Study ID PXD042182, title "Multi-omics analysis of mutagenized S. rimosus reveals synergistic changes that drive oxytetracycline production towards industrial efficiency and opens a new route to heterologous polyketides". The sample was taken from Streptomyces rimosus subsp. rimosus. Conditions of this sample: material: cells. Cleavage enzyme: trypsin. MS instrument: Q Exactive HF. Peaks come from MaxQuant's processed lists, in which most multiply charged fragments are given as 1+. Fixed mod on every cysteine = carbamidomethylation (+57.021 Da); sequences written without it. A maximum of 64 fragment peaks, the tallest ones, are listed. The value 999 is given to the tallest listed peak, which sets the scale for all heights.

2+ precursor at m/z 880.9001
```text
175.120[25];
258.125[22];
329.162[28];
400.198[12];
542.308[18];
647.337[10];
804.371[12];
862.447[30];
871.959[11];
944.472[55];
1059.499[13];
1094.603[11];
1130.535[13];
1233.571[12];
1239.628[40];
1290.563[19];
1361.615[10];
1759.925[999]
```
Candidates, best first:
1. AWAAACADPEATAADAAK, 90%
Formula: C74H113N21O27S
Error: +1.2 ppm
Matched intensity: 14%
Bond coverage: 8 of 17
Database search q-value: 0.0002
Source protein: N-acetylglucosamine repressor (nagC4, A0ABY3Z177)
Residues: 183-200
Taxon: Streptomyces rimosus
Residues the ladder does not order: A1-W2, P9-A11, T12-K18
Explained peaks:
258.13	b2
329.16	b3
400.20	b4
647.34	y7
944.47	y10
1059.50	y11
1130.54	y12
1290.56	y13
1361.62	y14